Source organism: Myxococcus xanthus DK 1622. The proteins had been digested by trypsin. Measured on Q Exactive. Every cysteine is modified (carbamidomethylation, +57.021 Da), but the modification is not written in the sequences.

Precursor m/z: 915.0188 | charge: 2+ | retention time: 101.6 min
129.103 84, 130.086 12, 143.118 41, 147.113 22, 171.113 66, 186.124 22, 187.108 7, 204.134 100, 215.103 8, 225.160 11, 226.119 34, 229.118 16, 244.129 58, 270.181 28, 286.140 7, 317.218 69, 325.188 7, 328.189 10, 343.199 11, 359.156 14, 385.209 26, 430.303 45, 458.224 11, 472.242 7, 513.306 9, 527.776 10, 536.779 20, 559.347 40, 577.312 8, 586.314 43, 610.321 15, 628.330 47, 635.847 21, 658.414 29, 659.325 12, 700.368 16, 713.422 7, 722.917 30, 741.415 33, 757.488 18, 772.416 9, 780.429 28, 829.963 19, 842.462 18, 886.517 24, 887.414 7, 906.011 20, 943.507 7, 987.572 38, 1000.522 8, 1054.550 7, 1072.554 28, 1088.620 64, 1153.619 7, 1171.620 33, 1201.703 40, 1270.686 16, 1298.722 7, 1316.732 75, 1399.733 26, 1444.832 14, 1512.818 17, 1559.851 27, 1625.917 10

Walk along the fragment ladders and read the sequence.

With m/z 915.0188 and charge 2+, the precursor has a neutral mass of 1828.023 Da.

Beginning at water plus a proton (19.018), read the y ions from the C-terminus:
y1 147.113: +128.095 = K
y2 204.134: +57.021 = G
y3 317.218: +113.084 = L/I
y4 430.303: +113.085 = L/I
y5 559.347: +129.044 = E
y6 658.414: +99.067 = V
y7 757.488: +99.074 = V
y8 886.517: +129.029 = E
y9 987.572: +101.055 = T
y10 1088.620: +101.048 = T
y11 1201.703: +113.083 = L/I
y12 1316.732: +115.029 = D
y13 1444.832: +128.100 = K
y14 1559.851: +115.019 = D
Last y ion to whole peptide (MH+): 269.18 = possibly L/I + R (order not shown)

The b series goes from the N-terminus, and its starting value is a proton (1.007):
b2 171.113: +170.106 = possibly A + V, or G + L/I (order not shown)
b3 270.181: +99.068 = V
b4 385.209: +115.028 = D
b5 513.306: +128.097 = K
b6 628.330: +115.024 = D
b7 741.415: +113.085 = L/I
b8 842.462: +101.047 = T
b9 943.507: +101.045 = T
b10 1072.554: +129.047 = E
b11 1171.620: +99.066 = V
b12 1270.686: +99.066 = V
b13 1399.733: +129.047 = E
b14 1512.818: +113.085 = L/I
End of the b ladder to MH+ - H2O: 298.20 = a gap, left open

Together the steps give <170.106>VDKDLTTEVVELLGK, with each open stretch written as its mass. Any L could be I.

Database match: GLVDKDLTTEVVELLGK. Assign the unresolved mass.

170.106 Da is GL, whose residues add up to 170.106.
Peptide mass: 1828.019 Da (calculated).

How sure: 99%
Marked peaks:
204.134  y2
129.103  y1-18
1316.732  y12
317.218  y3
171.113  b2
1088.620  y10
244.129  DK internal
628.330  b6
430.303  y4
586.314  b11^2+
143.118  a2
1201.703  y11
559.347  y5
987.572  y9
1171.620  b11
741.415  b7
722.917  y13^2+
658.414  y6
270.181  b3
780.429  y14^2+
1072.554  b10
1559.851  y14
1399.733  b13
385.209  b4
886.517  y8
147.113  y1
186.124  y2-18
635.847  b12^2+
536.779  b10^2+
906.011  precursor-18^2+
829.963  y15^2+
757.488  y7
842.462  b8
1512.818  b14
700.368  b13^2+
229.118  DL internal
1270.686  b12
610.321  b6-18
1444.832  y13
359.156  DKD internal
130.086  y1-17
458.224  VDKD internal
343.199  VDK internal
328.189  LVD internal
527.776  b10-18^2+
513.306  b5
577.312  b11-18^2+
215.103  VD internal
943.507  b9
713.422  a7
187.108  y2-17
1298.722  y12-18
1054.550  b10-18
472.242  DKDL internal
1153.619  b11-18